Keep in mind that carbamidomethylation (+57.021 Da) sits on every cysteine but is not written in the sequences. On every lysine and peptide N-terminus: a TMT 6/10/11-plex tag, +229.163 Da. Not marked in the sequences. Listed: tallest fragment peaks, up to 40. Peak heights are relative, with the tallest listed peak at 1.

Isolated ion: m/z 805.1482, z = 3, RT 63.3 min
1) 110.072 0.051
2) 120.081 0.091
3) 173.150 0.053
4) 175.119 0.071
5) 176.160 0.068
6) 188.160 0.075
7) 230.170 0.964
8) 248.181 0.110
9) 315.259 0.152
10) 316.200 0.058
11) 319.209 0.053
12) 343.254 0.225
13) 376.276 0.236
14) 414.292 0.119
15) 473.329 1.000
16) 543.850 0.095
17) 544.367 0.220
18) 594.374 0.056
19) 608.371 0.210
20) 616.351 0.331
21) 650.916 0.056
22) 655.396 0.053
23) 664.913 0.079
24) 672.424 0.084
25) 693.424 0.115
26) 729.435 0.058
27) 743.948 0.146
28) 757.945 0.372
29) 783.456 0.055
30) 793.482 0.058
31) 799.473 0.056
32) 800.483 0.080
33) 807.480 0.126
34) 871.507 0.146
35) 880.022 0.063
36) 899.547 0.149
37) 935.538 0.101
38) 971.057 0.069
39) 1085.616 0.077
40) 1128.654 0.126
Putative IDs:
- LASDLKELGEVQQAPK - 0.99
Formula: C99[13C]12H188N23[15N]3O32
Calculated mass: 2412.4197 Da
Precursor mass error: +1.3 ppm
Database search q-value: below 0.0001
Source protein: Translation initiation factor IF-3 (infC, Q31S72)
Position in protein: 152-167
Taxon: Synechococcus elongatus
Order taken from the database: S3-D4
Interpreted peaks: whole tag 230.170, a1 315.259, b1 343.254, y1 376.276, b2 414.292, y2 473.329, b6²⁺ 543.850, y3 544.367, b7²⁺ 608.371, b4 616.351, y4-NH3 655.396, b8²⁺ 664.913, y4 672.424, b9²⁺ 693.424, b5 729.435, b10²⁺ 757.945, y5-NH3 783.456, precursor-NH3³⁺ 799.473, y5 800.483, b11²⁺ 807.480, b12²⁺ 871.507, y6 899.547, b13²⁺ 935.538, b14²⁺ 971.057, y8 1085.616

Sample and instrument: The biological material was derived from Synechococcus elongatus PCC 7942 = FACHB-805. Proteomic analysis of a Synechococcus elongatus PCC 7942 strain engineered for inducible sucrose secretion, to see how sucrose export changes the proteome. Samples were TMT-labelled and pooled, so the single run holds several conditions mixed together. Experimental condition: strain: PCC 7942. The proteins had been digested by trypsin. These spectra were measured on Q Exactive HF.